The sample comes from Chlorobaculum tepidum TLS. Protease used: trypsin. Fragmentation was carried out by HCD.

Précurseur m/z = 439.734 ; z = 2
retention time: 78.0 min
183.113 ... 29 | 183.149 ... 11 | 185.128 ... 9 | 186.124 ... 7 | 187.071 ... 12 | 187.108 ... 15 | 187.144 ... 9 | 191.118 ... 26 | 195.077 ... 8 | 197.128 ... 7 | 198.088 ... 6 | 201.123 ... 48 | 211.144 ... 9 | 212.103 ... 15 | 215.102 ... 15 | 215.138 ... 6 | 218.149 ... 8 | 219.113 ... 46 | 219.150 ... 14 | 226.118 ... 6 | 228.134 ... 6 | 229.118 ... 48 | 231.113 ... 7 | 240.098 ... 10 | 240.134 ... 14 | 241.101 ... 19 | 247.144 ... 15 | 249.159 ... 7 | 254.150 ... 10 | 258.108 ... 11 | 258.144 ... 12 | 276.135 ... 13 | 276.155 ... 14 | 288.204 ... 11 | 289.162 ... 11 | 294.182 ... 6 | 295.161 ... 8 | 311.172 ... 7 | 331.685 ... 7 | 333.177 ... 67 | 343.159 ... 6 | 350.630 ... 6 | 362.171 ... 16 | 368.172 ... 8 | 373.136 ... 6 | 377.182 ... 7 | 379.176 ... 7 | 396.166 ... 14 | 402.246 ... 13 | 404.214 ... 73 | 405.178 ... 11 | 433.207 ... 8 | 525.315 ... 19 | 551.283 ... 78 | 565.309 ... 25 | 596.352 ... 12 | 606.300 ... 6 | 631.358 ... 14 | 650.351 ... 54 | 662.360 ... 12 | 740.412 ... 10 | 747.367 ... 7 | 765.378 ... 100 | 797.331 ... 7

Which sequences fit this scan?
IDVFAGEK, probability 0.99

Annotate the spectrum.
- 276.155: y2
- 333.177: y3
- 404.214: y4
- 551.283: y5
- 650.351: y6
- 765.378: y7
- 229.118: b2
- 258.144: y2-H2O
- 747.367: y7-H2O
- 201.123: a2
- 187.071: internal-GE
- 187.108: internal-DV-CO
- 191.118: internal-FA-CO
- 215.102: internal-DV
- 219.113: internal-FA
- 219.150: internal-VF-CO
- 240.098: internal-AGE-H2O
- 247.144: internal-VF
- 258.108: internal-AGE
- 276.135: internal-FAG
- 362.171: internal-DVF
- 405.178: internal-FAGE
- 433.207: internal-DVFA

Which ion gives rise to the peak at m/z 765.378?
m/z 765.378 corresponds to y7, i.e. the last 7 residues (DVFAGEK), charge 1+.

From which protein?
Fe/B12 periplasmic-binding domain-containing protein (CT0413, Q8KFB4), residues 97 to 104.